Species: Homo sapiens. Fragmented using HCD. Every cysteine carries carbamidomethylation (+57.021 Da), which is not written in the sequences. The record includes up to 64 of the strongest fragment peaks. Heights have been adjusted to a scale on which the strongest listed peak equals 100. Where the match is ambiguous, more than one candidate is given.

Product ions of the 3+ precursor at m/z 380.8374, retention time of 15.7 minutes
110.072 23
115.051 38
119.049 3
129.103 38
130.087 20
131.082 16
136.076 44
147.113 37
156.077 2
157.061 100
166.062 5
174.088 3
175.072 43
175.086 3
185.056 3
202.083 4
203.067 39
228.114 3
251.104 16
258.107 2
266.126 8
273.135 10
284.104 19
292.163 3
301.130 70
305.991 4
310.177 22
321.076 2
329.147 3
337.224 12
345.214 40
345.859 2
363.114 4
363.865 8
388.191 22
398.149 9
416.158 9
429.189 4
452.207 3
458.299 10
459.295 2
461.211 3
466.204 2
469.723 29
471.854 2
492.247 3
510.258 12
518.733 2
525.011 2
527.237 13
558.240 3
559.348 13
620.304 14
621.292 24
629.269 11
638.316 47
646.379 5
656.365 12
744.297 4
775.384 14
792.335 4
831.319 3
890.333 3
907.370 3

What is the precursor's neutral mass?
It is 1139.490 Da, since (m/z − 1.00728) × 3 gives that value.

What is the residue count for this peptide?
9 residues in total.

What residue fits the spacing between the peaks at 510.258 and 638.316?
Spacing 128.058 -> glutamine (Q), residue mass 128.059.

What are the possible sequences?
SDYHQEAYK
Match confidence: 0.99
Other candidates: none

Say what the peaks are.
110.07 -> imm. H, 129.10 -> y1-H2O, 130.09 -> y1-NH3, 136.08 -> imm. Y, 147.11 -> y1, 175.07 -> a2, 185.06 -> b2-H2O, 203.07 -> b2, 258.11 -> QE internal, 266.13 -> HQ internal, 273.14 -> YH-CO internal, 301.13 -> YH internal, 310.18 -> y2, 329.15 -> QEA internal, 388.19 -> y6++, 416.16 -> DYH internal, 429.19 -> YHQ internal, 461.21 -> y7-NH3++, 466.20 -> HQEA internal, 469.72 -> y7++, 492.25 -> y4-H2O, 510.26 -> y4, 527.24 -> y8++, 620.30 -> y5-H2O, 621.29 -> y5-NH3, 638.32 -> y5

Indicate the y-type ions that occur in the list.
y1, y2, y4, y5, y6, y7 and y8.

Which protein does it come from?
Max-like protein X (MLX, Q9UH92), residues 115 to 123.

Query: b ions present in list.
b2.